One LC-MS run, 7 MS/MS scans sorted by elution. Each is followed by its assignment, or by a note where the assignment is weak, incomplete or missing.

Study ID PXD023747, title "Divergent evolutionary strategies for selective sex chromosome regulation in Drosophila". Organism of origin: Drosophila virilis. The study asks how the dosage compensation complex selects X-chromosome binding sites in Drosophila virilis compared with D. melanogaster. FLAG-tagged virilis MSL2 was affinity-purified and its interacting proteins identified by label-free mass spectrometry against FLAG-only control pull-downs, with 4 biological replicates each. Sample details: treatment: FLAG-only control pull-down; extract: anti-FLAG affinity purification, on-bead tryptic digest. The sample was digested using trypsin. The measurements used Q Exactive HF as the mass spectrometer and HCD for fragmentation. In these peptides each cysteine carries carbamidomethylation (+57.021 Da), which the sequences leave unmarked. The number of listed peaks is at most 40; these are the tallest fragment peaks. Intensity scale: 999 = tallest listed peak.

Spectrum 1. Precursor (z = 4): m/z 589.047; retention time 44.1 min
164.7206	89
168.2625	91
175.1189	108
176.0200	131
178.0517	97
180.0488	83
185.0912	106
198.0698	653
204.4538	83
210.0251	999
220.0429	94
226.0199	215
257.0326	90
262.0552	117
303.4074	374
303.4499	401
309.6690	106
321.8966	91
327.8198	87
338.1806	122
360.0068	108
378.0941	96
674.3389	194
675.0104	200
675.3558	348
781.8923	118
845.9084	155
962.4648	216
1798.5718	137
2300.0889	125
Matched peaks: y1 = 175.12, b2-H2O = 185.09, y7++ = 309.67, y8++ = 338.18, b13++ = 674.34, y8 = 675.36, y22++ = 962.46
First choice: TTQPSFQSGLRGSGSGGAGGGGGSKR via the M+2 peak
Match confidence: uncertain

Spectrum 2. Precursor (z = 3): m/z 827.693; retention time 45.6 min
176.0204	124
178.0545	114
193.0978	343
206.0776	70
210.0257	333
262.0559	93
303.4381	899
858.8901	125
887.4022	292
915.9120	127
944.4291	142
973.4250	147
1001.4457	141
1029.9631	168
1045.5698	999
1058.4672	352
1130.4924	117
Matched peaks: a2 = 193.10, y16++ = 858.89, y17++ = 887.40, y18++ = 915.91, y19++ = 944.43, y21++ = 1001.45, y22++ = 1029.96, y23++ = 1058.47, y25++ = 1130.49
First choice: GYGSGGGGGGGGGGGGGQQNWMQNNRR via the M+1 peak
Match confidence: probable

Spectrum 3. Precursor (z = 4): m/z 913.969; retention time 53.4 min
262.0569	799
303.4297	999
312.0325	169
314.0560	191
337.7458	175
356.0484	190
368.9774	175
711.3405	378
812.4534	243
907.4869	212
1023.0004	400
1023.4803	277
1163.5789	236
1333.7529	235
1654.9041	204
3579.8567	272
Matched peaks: b8 = 711.34, y8 = 812.45, y17-NH3++ = 907.49, b11 = 1023.48, y13 = 1333.75
First choice: GGSITHGTPTNSAQQQQQQQQIIVHATPSSLPSPK via the M+1 peak
Match confidence: uncertain

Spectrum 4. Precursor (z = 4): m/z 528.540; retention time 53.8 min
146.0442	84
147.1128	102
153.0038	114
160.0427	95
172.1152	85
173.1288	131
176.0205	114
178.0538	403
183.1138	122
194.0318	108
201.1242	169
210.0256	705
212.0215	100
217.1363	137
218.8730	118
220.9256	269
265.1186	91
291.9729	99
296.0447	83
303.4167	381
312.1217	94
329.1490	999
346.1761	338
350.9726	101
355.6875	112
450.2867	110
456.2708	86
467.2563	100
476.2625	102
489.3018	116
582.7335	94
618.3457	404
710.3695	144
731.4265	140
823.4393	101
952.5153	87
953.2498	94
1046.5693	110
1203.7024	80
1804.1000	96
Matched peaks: y1 = 147.11, b2-NH3 = 183.11, b6++ = 355.69, b4 = 450.29, b8-H2O++ = 467.26, b8++ = 476.26, y4 = 489.30, y5 = 618.35, b6 = 710.37, y6 = 731.43, b7 = 823.44, b9-H2O = 1046.57
First choice: KAHIMEIQLNGGSIEDKVK via the M+1 peak
Match confidence: probable

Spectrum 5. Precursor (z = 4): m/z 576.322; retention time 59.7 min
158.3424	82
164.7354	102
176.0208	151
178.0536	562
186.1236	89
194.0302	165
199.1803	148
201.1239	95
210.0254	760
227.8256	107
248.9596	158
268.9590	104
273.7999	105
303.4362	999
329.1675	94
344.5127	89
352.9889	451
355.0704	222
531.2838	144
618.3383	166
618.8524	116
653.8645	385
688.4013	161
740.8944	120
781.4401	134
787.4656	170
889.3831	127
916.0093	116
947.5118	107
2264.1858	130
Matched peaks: a2 = 199.18, y5 = 531.28, y11++ = 618.34, y12++ = 653.86, y15++ = 781.44, y7 = 787.47, y18++ = 916.01
First choice: IINEPTAAAIAYGLDKKAVGER via the M+2 peak
Match confidence: probable

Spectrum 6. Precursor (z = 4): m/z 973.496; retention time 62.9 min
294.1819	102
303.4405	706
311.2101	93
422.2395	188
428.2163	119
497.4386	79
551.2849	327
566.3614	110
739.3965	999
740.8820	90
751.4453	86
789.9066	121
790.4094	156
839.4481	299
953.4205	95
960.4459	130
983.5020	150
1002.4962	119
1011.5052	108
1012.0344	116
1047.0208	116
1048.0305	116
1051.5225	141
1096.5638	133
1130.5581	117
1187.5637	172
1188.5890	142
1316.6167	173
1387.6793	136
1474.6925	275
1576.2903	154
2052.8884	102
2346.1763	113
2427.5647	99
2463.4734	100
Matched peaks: int PPV = 294.18, int PPVQ = 422.24, y4-H2O = 428.22, int PPVQE = 551.28, y7 = 739.40, b16++ = 789.91, b16++ M+1 = 790.41, b17++ = 839.45, b21-H2O++ = 1002.50, b21++ = 1011.51, b22++ = 1047.02, b23++ = 1096.56, b31++ = 1576.29
First choice: LLELHGDGGGKTTEAVVSAEGAVIDRPEGYEPPVQEAV via the M+1 peak
Match confidence: uncertain

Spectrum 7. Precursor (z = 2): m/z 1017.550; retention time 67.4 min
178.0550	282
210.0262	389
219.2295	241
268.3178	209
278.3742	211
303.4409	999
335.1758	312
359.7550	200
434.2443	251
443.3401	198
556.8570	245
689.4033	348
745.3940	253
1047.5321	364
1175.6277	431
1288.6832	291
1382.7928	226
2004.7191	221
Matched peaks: y3 = 335.18, y4 = 434.24, y7 = 689.40, b8 = 745.39, y10 = 1047.53, y11 = 1175.63
First choice: FALGAGEVIKGWDVGVVGMK via the M+1 peak
Match confidence: probable